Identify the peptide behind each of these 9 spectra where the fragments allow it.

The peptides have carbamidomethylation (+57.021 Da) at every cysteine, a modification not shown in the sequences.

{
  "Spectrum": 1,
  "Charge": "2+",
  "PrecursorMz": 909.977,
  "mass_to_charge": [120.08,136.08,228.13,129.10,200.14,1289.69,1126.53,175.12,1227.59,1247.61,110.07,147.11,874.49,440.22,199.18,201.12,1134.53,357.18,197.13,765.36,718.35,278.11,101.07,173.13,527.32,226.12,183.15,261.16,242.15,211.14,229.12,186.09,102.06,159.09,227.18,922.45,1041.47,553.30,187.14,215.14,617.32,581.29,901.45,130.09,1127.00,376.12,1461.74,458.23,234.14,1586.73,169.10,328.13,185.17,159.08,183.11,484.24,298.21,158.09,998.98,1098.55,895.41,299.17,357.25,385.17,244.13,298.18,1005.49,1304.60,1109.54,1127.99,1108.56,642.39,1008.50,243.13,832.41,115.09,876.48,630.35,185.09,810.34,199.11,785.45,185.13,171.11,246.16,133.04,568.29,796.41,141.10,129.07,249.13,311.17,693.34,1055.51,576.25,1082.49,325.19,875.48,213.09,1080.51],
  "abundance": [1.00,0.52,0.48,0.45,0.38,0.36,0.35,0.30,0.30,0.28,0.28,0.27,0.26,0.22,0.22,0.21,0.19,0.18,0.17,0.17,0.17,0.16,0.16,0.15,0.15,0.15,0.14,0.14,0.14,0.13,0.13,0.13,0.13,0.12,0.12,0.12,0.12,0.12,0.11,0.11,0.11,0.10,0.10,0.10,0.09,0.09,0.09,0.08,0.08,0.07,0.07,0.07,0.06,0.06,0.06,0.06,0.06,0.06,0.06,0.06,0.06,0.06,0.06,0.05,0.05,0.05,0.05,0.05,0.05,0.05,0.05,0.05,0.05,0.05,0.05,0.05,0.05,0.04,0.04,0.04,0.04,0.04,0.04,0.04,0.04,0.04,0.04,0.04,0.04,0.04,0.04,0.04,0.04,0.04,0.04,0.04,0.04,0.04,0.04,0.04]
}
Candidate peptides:
1) NLETILEEMKQEVNK as its M+1 isotope (0.90)
PTMs: none | Matched intensity: 29% | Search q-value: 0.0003
Fragment assignments:
101.07	imm Q
102.06	imm E
129.10	y1-H2O
130.09	y1-NH3
147.11	y1
200.14	a2
228.13	b2
244.13	y2-NH3
261.16	y2
357.18	b3
440.22	b4-H2O
458.23	b4
553.30	b5-H2O
617.32	y5
796.41	b7-NH3
876.48	y7
1005.49	y8
1055.51	b9-H2O
1134.53	y9
1247.61	y10
1461.74	y12

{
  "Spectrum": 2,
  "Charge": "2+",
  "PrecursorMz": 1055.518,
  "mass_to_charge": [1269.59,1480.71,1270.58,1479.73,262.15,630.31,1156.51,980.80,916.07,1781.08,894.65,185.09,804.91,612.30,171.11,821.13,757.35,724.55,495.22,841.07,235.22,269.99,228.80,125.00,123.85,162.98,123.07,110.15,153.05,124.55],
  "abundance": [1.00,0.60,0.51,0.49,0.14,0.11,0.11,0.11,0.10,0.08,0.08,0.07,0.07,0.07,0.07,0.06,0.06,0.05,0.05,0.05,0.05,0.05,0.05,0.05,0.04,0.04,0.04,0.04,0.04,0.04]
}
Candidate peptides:
1) AVTTADAPLPSCTFNTTVSR as its M+1 isotope (0.60)
Fragment assignments:
171.11	b2
185.09	internal PS
262.15	y2
612.30	b7-H2O
630.31	b7
1269.59	y11
1479.73	y13

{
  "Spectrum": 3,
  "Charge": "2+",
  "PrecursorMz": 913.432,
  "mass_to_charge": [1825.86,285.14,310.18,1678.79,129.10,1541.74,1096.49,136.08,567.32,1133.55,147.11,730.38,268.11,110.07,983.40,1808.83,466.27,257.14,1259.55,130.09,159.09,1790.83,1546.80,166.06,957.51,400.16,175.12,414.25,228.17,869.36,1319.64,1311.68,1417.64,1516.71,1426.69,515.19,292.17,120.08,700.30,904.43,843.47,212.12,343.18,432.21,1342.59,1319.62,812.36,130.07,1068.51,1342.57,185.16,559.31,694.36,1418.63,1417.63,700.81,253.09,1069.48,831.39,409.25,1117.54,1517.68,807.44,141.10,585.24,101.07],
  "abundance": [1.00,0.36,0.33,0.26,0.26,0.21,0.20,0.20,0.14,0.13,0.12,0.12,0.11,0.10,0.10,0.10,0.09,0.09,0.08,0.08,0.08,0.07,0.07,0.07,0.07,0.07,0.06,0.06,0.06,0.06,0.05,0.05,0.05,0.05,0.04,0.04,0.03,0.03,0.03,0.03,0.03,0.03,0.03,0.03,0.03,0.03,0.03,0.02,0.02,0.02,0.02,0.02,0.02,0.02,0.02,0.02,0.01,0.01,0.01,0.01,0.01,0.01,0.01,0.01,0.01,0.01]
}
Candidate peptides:
1) FHDDK[Biotin]NLYTGVYK (0.90)
PTMs: biotinylation on K5 | Matched intensity: 77% | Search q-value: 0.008
Fragment assignments:
110.07	imm H
120.08	imm F
129.10	y1-H2O
130.09	y1-NH3
136.08	imm Y
147.11	y1
253.09	internal HD
257.14	a2
285.14	b2
292.17	y2-H2O
310.18	y2
400.16	b3
409.25	y3
466.27	y4
515.19	b4
567.32	y5
585.24	internal DDK[Biotin]
730.38	y6
831.39	y12-NH3^2
843.47	y7
869.36	b5
904.43	precursor-H2O^2
957.51	y8
983.40	b6
1096.49	b7
1259.55	b8
1311.68	y9
1342.59	b9-H2O
1417.63	b10
1418.63	b10 isotope
1516.71	b11
1541.74	y11
1678.79	y12
1825.86	precursor

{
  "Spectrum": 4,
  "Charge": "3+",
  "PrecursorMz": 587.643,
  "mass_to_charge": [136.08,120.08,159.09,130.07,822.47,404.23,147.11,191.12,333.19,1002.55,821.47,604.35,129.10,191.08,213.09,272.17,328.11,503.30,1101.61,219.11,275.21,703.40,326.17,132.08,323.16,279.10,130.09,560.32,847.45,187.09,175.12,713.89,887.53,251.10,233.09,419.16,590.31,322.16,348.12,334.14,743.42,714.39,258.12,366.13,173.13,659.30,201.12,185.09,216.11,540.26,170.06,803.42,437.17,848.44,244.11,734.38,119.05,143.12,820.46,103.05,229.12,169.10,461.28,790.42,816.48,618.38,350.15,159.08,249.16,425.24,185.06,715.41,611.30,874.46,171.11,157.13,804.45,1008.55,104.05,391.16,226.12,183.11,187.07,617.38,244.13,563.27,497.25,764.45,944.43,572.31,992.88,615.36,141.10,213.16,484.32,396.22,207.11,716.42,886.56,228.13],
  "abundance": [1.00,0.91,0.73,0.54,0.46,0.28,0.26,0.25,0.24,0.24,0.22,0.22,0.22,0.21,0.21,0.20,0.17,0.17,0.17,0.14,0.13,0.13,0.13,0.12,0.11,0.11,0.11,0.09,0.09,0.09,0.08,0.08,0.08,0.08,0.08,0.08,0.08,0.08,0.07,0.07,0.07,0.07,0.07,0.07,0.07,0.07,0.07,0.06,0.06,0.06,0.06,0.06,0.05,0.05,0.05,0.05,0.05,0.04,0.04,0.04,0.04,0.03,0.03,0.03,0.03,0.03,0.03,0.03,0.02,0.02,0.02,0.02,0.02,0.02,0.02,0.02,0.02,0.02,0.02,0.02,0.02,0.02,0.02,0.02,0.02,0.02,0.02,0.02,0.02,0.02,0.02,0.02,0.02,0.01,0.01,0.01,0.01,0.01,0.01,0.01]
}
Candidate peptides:
1) FADPDIVDAIIEADKK as its M+1 isotope (0.99)
PTMs: none | Matched intensity: 32% | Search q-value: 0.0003
Fragment assignments:
120.08	imm F
129.10	y1-H2O
130.09	y1-NH3
147.11	y1
191.12	a2
219.11	b2
275.21	y2
326.17	internal PDI
328.11	internal DPD
334.14	b3
425.24	internal PDIV
461.28	y4
540.26	internal PDIVD
572.31	y5-H2O
590.31	y5
611.30	internal PDIVDA
659.30	b6
703.40	y6
713.89	y13^2
816.48	y7
887.53	y8
1002.55	y9
1101.61	y10

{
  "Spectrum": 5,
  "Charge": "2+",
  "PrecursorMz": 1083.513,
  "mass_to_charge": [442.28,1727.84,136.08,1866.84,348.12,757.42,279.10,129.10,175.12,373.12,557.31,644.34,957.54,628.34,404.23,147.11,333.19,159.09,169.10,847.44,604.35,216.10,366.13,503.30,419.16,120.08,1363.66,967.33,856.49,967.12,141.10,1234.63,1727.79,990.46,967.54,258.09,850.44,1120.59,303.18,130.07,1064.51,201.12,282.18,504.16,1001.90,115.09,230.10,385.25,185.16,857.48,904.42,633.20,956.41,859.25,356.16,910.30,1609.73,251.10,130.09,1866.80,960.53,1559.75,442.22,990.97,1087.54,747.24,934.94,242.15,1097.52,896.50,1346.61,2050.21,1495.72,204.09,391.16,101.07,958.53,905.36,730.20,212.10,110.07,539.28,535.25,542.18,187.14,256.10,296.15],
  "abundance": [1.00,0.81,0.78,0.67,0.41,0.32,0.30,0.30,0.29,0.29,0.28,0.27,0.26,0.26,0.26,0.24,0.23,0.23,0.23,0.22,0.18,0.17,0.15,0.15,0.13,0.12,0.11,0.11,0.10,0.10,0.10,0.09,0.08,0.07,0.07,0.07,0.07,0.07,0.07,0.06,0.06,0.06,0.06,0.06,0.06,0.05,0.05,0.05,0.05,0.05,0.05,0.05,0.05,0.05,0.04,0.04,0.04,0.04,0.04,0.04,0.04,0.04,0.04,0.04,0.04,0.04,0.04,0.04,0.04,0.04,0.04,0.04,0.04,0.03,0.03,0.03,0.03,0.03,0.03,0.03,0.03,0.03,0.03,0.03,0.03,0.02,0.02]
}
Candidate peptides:
1) VSLPCDMENYTVLSN[Deamidated]GPLR (0.99)
PTMs: deamidation on N15 | Matched intensity: 43% | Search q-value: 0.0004
Fragment assignments:
136.08	imm Y
169.10	b2-H2O
175.12	y1
282.18	b3-H2O
373.12	internal PCD
385.25	y3
442.28	y4
504.16	internal PCDM
557.31	y5
633.20	internal PCDME
644.34	y6
747.24	internal PCDMEN
757.42	y7
856.49	y8
957.54	y9
990.46	y17^2
1120.59	y10
1234.63	y11
1609.73	b14
1866.84	y16

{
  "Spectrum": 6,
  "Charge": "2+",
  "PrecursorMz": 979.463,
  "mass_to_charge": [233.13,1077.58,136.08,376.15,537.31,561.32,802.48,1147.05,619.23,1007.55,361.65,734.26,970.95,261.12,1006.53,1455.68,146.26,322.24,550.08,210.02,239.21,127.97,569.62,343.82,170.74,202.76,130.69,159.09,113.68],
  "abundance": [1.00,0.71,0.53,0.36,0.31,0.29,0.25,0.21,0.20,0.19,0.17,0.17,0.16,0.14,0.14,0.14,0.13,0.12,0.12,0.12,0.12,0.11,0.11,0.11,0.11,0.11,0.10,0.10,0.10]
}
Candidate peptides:
1) PYDQDDFAGFAGITEALK (0.90)
PTMs: none | Matched intensity: 59% | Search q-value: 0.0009
Fragment assignments:
136.08	imm Y
233.13	a2
261.12	b2
376.15	b3
561.32	y5
619.23	b5
734.26	b6
802.48	y8
970.95	precursor-NH3^2
1077.58	y11

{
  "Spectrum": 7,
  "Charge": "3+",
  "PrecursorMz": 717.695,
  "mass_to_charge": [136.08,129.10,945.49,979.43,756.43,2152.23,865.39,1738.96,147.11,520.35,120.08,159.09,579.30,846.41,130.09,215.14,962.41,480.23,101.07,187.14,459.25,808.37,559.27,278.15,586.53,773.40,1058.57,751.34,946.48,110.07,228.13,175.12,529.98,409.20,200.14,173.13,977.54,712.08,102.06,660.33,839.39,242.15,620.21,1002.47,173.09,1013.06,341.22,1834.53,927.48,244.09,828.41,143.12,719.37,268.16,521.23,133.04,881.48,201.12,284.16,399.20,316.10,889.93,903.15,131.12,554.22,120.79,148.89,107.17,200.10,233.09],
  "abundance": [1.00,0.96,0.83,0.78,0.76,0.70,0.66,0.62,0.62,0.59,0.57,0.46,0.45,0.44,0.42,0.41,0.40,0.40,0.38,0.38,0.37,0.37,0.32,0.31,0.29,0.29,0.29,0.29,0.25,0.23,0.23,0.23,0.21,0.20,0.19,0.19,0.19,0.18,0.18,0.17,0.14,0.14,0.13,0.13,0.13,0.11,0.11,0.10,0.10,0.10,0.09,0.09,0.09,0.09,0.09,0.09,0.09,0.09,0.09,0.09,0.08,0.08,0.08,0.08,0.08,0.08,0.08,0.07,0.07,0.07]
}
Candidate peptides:
1) ATITKDDTVLLNGGGDVAMMK as its M+1 isotope (0.75)
2) ATITKDDTVLLN[Deamidated]GGGDVAMMK (0.15)
The 1 Da shift has two readings: isotope or deamidation.
Fragment assignments (top candidate):
129.10	y1-H2O
130.09	y1-NH3
147.11	y1
173.09	b2
268.16	b3-H2O
278.15	y2
341.22	internal LLN
409.20	y3
480.23	y4
579.30	y5
751.34	y7
808.37	y8
828.41	b8-H2O
846.41	b8
865.39	y9
927.48	b9-H2O
945.49	b9
962.41	y10-NH3
979.43	y10
1058.57	b10

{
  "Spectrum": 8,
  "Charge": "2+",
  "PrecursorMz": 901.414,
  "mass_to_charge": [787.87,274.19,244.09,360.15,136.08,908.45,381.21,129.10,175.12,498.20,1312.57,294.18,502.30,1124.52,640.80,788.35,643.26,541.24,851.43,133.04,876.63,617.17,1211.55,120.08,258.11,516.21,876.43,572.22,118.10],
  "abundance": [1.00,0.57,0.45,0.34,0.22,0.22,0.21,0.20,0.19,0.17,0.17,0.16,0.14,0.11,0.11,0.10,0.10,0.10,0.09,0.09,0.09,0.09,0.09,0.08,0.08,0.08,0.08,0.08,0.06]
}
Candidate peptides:
1) SSSLNTSTDGFSDIDVR as its M+1 isotope (0.80)
2) SSSLN[Deamidated]TSTDGFSDIDVR (0.10)
The 1 Da shift has two readings: isotope or deamidation.
Fragment assignments (top candidate):
120.08	imm F
175.12	y1
244.09	b3-H2O
274.19	y2
502.30	y4
851.43	y7
908.45	y8
1124.52	y10
1211.55	y11

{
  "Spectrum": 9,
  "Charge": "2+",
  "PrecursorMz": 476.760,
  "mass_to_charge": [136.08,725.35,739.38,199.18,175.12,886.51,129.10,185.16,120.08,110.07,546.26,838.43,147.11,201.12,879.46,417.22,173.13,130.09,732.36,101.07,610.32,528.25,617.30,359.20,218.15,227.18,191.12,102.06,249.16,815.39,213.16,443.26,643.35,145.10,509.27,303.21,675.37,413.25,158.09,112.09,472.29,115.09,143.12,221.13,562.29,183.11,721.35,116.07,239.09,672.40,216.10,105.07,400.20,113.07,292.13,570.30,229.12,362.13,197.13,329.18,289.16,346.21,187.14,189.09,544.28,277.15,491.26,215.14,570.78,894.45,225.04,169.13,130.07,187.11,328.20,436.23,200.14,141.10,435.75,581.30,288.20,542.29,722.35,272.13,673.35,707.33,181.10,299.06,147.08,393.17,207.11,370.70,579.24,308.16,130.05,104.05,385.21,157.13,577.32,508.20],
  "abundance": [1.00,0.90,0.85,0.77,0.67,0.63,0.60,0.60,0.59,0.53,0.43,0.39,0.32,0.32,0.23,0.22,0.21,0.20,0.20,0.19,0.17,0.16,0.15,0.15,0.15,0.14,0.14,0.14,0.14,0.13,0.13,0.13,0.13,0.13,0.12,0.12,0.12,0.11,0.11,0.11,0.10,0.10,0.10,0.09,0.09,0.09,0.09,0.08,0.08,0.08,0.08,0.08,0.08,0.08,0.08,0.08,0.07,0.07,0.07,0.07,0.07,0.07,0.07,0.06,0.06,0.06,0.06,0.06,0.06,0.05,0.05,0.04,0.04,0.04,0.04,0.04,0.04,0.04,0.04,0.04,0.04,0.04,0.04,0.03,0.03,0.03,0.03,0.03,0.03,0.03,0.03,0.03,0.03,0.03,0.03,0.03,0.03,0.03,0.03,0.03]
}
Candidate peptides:
1) LLDTYQAK as its M+1 isotope (0.99)
PTMs: none | Matched intensity: 36% | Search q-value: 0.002
Fragment assignments:
101.07	imm Q
129.10	y1-H2O
130.09	y1-NH3
136.08	imm Y
147.11	y1
199.18	a2
200.14	y2-H2O
201.12	y2-NH3
218.15	y2
227.18	b2
328.20	y3-H2O
329.18	y3-NH3
346.21	y3
393.17	internal TYQ
443.26	b4
491.26	y4-H2O
508.20	internal DTYQ
509.27	y4
610.32	y5
707.33	y6-H2O
725.35	y6
838.43	y7

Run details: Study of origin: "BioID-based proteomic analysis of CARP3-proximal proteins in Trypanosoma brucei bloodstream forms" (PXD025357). The sample comes from Trypanosoma brucei. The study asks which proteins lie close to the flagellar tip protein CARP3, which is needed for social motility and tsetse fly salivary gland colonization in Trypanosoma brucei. The proteins had been digested by trypsin. The instrument was Q Exactive. Note that fragments of known charge are reported as if singly charged.